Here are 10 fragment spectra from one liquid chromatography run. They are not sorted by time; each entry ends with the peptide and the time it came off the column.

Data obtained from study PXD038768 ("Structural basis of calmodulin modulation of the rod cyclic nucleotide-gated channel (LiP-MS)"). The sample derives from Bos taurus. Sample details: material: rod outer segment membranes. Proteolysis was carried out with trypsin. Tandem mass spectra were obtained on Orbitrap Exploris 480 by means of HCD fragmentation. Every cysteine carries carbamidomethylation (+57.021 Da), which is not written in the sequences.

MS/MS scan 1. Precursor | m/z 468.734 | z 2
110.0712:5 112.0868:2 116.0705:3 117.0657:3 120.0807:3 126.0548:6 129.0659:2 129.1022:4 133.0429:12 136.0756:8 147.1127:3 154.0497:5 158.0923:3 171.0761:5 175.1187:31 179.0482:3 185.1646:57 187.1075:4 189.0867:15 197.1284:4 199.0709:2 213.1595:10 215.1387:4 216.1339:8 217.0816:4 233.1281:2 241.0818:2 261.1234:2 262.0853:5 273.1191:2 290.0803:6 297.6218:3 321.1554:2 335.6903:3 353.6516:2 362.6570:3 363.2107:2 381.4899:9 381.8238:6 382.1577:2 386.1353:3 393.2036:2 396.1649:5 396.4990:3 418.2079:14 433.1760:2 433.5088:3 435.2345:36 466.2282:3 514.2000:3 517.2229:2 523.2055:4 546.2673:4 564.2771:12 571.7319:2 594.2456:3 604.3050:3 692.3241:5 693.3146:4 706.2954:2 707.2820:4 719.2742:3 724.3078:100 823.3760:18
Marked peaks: R-17 immonium 112.0868; C(cam) immonium 133.0429; Y immonium 136.0756; y1-17 158.0923; y1 175.1187; a2 185.1646; b2 213.1595; internal PY-28 233.1281; internal PY 261.1234; internal CE-28 262.0853; internal CE 290.0803; y2-17 321.1554; y5-18^2 353.6516; y5^2 362.6570; y3-17 418.2079; y3 435.2345; y4-18 546.2673; y4 564.2771; y5-18 706.2954; y5-17 707.2820; y5 724.3078; y6 823.3760
Ranking:
1. LVCEPYR, 99%
RT: 37.5 min

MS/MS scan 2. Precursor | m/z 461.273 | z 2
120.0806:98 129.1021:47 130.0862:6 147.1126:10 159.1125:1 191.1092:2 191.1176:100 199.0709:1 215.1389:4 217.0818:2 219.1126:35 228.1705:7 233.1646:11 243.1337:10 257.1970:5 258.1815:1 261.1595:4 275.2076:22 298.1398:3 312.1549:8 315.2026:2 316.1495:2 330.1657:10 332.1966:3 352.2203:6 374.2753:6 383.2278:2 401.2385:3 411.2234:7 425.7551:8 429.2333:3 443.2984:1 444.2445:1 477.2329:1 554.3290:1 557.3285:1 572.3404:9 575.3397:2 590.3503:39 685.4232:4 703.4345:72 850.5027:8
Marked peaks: F immonium 120.0806; y1-18 129.1021; y1-17 130.0862; y1 147.1126; a2 191.1176; internal ES-18 199.0709; internal LE-28 215.1389; internal ES 217.0818; b2 219.1126; internal VK 228.1705; internal FL-28 233.1646; internal LE 243.1337; y2-18 257.1970; y2-17 258.1815; internal FL 261.1595; y2 275.2076; internal ESV-18 298.1398; internal LES-18 312.1549; internal SVK 315.2026; internal ESV 316.1495; internal LES 330.1657; b3 332.1966; y6^2 352.2203; y3 374.2753; y7^2 425.7551; internal LESV 429.2333; y4-18 443.2984; internal ESVK 444.2445; internal FLES 477.2329; y5-18 572.3404; y5 590.3503; y6-18 685.4232; y6 703.4345; y7 850.5027
Ranking:
1. AFLESVKK, 98%
RT: 39.4 min

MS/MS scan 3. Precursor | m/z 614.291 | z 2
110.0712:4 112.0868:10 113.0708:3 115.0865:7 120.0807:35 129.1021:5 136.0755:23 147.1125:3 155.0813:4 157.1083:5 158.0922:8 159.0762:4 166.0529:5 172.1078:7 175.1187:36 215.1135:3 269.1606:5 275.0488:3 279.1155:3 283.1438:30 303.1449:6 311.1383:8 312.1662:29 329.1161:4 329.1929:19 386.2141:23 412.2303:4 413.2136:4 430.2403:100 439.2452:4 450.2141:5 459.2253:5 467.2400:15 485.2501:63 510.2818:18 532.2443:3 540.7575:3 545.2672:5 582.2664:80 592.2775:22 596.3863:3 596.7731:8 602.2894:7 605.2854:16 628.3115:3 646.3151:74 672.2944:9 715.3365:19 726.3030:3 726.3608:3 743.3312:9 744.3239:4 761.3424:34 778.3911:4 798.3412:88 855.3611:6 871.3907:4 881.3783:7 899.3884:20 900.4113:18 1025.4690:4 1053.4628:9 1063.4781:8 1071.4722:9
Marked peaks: R-17 immonium 112.0868; F immonium 120.0807; Y immonium 136.0755; internal PG 155.0813; y1-18 157.1083; y1-17 158.0922; y1 175.1187; y2-17 215.1135; a2 283.1438; b2 311.1383; y3-17 312.1662; y3 329.1929; y4-18 412.2303; y4-17 413.2136; y4 430.2403; a3 439.2452; b3-17 450.2141; y8^2 459.2253; b3 467.2400; y9-17^2 532.2443; y9^2 540.7575; y5 545.2672; b4 582.2664; p-18^2 605.2854; y6 646.3151; y7-18 743.3312; y7 761.3424; b6 798.3412; a7 871.3907; b7-18 881.3783; b7 899.3884; y8-17 900.4113; a9 1025.4690; b9 1053.4628; y9-17 1063.4781
Ranking:
1. FYRDTDTPGR, 99%
RT: 27.9 min

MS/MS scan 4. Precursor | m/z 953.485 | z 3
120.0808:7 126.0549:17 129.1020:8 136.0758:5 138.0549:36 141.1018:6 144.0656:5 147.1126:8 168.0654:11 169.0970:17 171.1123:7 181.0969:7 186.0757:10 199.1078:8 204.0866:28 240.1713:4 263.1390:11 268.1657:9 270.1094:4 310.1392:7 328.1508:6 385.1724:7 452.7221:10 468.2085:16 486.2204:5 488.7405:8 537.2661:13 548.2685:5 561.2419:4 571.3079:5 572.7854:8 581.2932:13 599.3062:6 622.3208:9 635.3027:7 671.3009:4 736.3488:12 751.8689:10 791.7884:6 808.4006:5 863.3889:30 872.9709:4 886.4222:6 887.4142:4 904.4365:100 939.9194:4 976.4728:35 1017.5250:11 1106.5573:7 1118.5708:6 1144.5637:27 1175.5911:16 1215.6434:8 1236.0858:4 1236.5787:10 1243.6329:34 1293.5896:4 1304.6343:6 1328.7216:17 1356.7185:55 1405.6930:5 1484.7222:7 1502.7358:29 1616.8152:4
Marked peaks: y1-18 129.1020; Y immonium 136.0758; internal PA-28 141.1018; y1 147.1126; internal PA 169.0970; internal LG 171.1123; internal PT-18 181.0969; internal PT 199.1078; internal PAV 268.1657; internal PTE-18 310.1392; internal PTE 328.1508; internal PTEG 385.1724; y9^2 452.7221; internal PTEGT 486.2204; b8^2 488.7405; b9^2 537.2661; y5 548.2685; b10^2 572.7854; internal PTEGTL 599.3062; b11^2 622.3208; y6 635.3027; y7 736.3488; y15^2 751.8689; b7 863.3889; y9-18 886.4222; y9-17 887.4142; y9 904.4365; b8 976.4728; y10 1017.5250; y11 1118.5708; b10 1144.5637; y12 1175.5911; a11 1215.6434; b11 1243.6329; y13 1304.6343; a12 1328.7216; b12 1356.7185; y14 1405.6930; y15-18 1484.7222; y15 1502.7358
Ranking:
1. EREYLGDLPAVLPTEGTLPATSNEASK, 98%
RT: 108.3 min

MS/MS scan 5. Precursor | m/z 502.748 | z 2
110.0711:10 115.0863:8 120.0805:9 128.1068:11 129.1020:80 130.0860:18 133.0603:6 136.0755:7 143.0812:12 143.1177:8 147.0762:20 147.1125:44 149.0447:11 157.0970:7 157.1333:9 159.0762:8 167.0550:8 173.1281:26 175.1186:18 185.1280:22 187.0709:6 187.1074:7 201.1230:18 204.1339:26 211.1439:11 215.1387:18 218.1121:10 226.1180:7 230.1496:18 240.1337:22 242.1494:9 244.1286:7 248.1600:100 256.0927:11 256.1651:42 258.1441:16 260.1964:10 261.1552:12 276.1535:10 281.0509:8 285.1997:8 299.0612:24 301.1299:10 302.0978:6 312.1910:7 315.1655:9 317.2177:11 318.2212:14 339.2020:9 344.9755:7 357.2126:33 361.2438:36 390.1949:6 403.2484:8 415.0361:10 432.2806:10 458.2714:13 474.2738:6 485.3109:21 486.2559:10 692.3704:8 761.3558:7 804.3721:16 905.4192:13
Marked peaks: y1-18 129.1020; y1-17 130.0860; y1 147.1125; a2 230.1496; b2-18 240.1337; y2-17 244.1286; b2 258.1441; y2 261.1552; y3 390.1949; b4 486.2559
Ranking:
1. KEEVEENK, 98%
RT: 22.4 min

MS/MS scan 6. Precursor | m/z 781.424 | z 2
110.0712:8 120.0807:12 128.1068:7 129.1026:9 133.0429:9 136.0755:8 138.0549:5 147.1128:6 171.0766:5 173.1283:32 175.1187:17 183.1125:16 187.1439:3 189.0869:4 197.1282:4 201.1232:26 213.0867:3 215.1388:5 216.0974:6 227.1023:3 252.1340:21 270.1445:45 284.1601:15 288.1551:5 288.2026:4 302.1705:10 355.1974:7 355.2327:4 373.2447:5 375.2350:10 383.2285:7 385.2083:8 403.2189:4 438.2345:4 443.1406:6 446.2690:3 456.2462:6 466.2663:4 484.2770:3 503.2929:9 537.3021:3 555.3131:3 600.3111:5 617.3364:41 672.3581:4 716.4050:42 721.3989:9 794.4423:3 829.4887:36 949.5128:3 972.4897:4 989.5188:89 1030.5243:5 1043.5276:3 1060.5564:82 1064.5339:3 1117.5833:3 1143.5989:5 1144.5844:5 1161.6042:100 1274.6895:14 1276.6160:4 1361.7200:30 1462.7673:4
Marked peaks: C(cam) immonium 133.0429; internal TS-18 171.0766; a2 173.1283; y1 175.1187; b2-18 183.1125; internal LT-28 187.1439; internal TS 189.0869; internal LT-18 197.1282; b2 201.1232; internal LT 215.1388; internal QS 216.0974; b3-18 270.1445; internal TSL-18 284.1601; b3 288.1551; y2 288.2026; internal TSL 302.1705; y3 375.2350; b4-18 383.2285; internal TSLT 403.2189; b5-18 484.2770; y4 503.2929; b6-18 555.3131; y5-17 600.3111; y5 617.3364; y12-18^2 672.3581; y6 716.4050; y7 829.4887; y8-17 972.4897; y8 989.5188; y9-17 1043.5276; y9 1060.5564; y10-18 1143.5989; y10-17 1144.5844; y10 1161.6042; y11 1274.6895; y12 1361.7200; y13 1462.7673
Ranking:
1. VTSLTACLVNQSLR, 99%
RT: 87.7 min

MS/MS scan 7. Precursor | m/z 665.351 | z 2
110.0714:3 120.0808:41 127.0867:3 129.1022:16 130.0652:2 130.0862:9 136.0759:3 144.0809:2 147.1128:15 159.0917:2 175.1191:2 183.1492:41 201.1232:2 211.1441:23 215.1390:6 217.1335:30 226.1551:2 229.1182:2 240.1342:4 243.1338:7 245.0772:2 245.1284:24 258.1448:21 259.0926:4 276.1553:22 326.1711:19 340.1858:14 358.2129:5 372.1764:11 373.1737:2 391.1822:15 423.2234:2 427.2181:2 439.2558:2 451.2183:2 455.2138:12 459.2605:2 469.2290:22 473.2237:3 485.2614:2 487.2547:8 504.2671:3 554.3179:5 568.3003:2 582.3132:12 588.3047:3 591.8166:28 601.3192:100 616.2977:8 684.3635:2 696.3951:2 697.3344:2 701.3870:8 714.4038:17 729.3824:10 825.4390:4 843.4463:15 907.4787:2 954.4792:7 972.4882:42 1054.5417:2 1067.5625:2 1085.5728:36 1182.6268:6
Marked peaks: F immonium 120.0808; y1-18 129.1022; y1-17 130.0862; y1 147.1128; internal PL-28 183.1492; internal LD-28 201.1232; internal PL 211.1441; internal LE-28 215.1390; a2 217.1335; internal LD 229.1182; internal LE 243.1338; internal DE 245.0772; b2 245.1284; y2-18 258.1448; internal EE 259.0926; y2 276.1553; internal PLD 326.1711; internal PLE 340.1858; b3 358.2129; internal LEE 372.1764; y3-18 373.1737; y3 391.1822; internal IPLD 439.2558; internal PLDE 455.2138; a4 459.2605; internal PLEE 469.2290; internal LEEI 485.2614; b4 487.2547; y4 504.2671; internal PLEEI 582.3132; a5 588.3047; y10^2 591.8166; y5 601.3192; b5 616.2977; y6-18 696.3951; a6 701.3870; y6 714.4038; b6 729.3824; y7-18 825.4390; y7 843.4463; y8-18 954.4792; y8 972.4882; b9 1054.5417; y9-18 1067.5625; y9 1085.5728; y10 1182.6268
Ranking:
1. FPLEEIPLDEK, 99%
RT: 97.5 min

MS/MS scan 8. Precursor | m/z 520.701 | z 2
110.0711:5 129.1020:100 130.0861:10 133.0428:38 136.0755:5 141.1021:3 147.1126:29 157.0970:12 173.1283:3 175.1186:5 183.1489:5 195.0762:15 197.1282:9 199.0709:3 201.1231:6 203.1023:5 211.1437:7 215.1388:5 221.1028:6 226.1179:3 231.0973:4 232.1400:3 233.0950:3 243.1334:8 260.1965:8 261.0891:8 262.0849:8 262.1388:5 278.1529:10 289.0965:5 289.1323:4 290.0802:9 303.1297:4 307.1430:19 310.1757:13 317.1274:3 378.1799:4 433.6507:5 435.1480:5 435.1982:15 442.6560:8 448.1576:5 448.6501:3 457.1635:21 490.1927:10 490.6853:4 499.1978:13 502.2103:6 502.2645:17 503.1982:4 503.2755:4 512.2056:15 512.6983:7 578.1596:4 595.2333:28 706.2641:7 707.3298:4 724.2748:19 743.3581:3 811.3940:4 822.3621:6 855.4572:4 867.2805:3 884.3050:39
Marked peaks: a2 129.1020; y1-17 130.0861; C(cam) immonium 133.0428; y1 147.1126; b2 157.0970; internal CE-28 262.0849; internal CGA 289.0965; a3 289.1323; internal CE 290.0802; y2 307.1430; b3 317.1274; y3 378.1799; y7-18^2 433.6507; y4 435.1982; y7^2 442.6560; y5 595.2333; y6-18 706.2641; y6 724.2748; y7-17 867.2805; y7 884.3050
Ranking:
1. GVCECGACK, 99%
RT: 14.4 min

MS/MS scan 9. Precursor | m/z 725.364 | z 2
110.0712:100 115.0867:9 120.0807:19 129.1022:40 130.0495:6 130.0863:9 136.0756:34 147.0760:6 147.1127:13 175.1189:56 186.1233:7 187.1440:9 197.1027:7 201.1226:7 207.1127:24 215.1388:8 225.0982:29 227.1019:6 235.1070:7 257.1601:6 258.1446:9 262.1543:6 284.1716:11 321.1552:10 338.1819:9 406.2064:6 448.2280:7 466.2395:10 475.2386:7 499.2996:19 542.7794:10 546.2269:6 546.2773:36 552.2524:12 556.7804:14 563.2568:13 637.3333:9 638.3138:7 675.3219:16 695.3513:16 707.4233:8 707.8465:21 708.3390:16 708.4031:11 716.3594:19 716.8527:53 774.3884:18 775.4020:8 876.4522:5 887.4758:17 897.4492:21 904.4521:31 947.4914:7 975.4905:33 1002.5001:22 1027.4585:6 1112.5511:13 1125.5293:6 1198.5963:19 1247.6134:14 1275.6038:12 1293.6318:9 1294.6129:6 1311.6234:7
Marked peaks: H immonium 110.0712; Y immonium 136.0756; y1 175.1189; a2 207.1127; b2 235.1070; y2-17 321.1552; y2 338.1819; b4 448.2280; y3 475.2386; b5-17 546.2269; y4 546.2773; b10^2 556.7804; b5 563.2568; b11^2 638.3138; y5 675.3219; p-18^2 716.3594; p-17^2 716.8527; y6 774.3884; b7 775.4020; a8 876.4522; y7 887.4758; b8 904.4521; a9 947.4914; b9 975.4905; y8 1002.5001; b10 1112.5511; y10-17 1198.5963; a11 1247.6134; b11 1275.6038
Ranking:
1. AYGRDIVEAHYR, 99%
RT: 43.0 min

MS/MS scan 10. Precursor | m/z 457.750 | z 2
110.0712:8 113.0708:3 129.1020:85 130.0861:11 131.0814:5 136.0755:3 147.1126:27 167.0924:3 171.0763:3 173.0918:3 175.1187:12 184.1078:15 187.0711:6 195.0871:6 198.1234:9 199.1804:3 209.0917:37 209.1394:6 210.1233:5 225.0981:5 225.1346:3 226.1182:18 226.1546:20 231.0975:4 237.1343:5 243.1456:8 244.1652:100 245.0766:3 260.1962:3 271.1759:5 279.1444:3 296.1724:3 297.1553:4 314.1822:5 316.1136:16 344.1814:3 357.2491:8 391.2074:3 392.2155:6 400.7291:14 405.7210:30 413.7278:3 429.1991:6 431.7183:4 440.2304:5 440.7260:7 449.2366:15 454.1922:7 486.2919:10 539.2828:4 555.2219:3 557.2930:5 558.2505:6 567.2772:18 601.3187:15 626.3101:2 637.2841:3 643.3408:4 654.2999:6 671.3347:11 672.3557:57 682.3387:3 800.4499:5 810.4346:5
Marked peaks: y1-18 129.1020; y1-17 130.0861; y1 147.1126; internal AD 187.0711; b2-18 225.1346; b2-17 226.1182; y2-18 226.1546; b2 243.1456; y2 244.1652; internal DE 245.0766; b3-18 296.1724; b3-17 297.1553; b3 314.1822; internal ADE 316.1136; y3 357.2491; y7-17^2 392.2155; y7^2 400.7291; internal ADEL 429.1991; p-17^2 449.2366; y4 486.2919; b5 558.2505; y5 601.3187; a6 643.3408; b6 671.3347; y6 672.3557; y7 800.4499
Ranking:
1. NKADELPK, 99%
RT: 19.3 min